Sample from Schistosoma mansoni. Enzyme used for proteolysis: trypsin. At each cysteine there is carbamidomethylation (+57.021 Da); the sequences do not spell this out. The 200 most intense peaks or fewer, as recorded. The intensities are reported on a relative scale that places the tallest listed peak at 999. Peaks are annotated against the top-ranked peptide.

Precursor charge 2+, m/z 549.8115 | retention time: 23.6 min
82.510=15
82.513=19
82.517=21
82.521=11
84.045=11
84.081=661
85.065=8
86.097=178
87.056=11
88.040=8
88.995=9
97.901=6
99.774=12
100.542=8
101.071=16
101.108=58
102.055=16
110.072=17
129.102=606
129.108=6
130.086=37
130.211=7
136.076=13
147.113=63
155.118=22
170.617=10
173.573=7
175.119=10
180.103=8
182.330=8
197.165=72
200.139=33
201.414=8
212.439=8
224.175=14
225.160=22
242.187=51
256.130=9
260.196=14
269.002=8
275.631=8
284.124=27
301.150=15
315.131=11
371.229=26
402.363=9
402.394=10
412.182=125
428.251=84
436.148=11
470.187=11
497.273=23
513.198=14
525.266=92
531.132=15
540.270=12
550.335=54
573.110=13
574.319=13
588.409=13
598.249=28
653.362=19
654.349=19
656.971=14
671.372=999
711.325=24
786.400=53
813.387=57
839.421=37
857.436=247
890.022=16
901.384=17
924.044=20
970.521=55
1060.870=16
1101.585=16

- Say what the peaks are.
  {"147.113": "y1 +K", "260.196": "y2 +I", "574.319": "y5 +GEQ", "671.372": "y6 +P", "786.400": "y7 +D", "857.436": "y8 +A", "970.521": "y9 +I", "242.187": "b2 +KI", "428.251": "b4 +AD", "839.421": "b8", "129.102": "y1-H2O", "130.086": "y1-NH3", "371.229": "y3-NH3", "653.362": "y6-H2O", "654.349": "y6-NH3", "224.175": "b2-H2O", "225.160": "b2-NH3", "101.108": "a1", "284.124": "int(ADP)", "315.131": "int(GEQ)", "412.182": "int(PGEQ)", "525.266": "int(PGEQI)", "84.045": "imm E-H2O", "84.081": "imm K-NH3", "86.097": "imm L/I", "88.040": "imm D", "101.071": "imm Q", "102.055": "imm E"}

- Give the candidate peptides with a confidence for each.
  KIADPGEQIK
Confidence: 99%